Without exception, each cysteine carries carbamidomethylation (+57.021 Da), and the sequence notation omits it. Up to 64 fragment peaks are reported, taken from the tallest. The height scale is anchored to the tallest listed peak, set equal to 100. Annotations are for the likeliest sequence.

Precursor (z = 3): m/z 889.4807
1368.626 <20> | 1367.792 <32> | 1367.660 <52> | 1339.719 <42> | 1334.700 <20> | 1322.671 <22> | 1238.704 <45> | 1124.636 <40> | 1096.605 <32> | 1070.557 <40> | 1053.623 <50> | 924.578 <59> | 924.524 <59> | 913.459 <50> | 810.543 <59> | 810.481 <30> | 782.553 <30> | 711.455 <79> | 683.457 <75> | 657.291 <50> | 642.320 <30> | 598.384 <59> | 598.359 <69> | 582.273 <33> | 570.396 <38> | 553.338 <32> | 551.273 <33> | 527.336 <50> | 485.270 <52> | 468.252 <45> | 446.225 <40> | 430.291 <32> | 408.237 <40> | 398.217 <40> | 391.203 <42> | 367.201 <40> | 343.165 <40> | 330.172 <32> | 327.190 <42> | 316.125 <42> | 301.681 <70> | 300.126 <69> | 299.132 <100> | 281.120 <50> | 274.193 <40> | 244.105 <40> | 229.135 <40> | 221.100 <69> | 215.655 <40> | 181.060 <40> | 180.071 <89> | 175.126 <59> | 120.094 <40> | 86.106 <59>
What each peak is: 175.13 = y1 +R | 430.29 = y3 +VR | 215.66 = y3++ | 301.68 = y5++ +GD | 485.27 = b5 | 598.36 = b6 +I | 711.46 = b7 +L | 810.54 = b8 +V | 924.58 = b9 +N | 1053.62 = b10 +E | 1124.64 = b11 +A | 1238.70 = b12 +N | 1367.79 = b13 +E | 1070.56 = y10-NH3 | 468.25 = b5-NH3 | 810.48 = b16-NH3++ | 683.46 = a7 | 343.17 = internal VNE
Proposed peptide: RLGSAILVNEANELVGILSDGDVRR - 0.90
Molecular formula: C113H196N36O38 | Share of listed intensity explained: 36% | Cleavages seen: 12 of 24 | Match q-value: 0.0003 | Measured neutral mass: 2665.420 Da | Order not fixed by the main ion series: R1-A5, L14-D20, G21-D22, V23-R24

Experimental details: Recorded for this sample: organism: Helicobacter pylori. Peptides were generated by digestion with trypsin.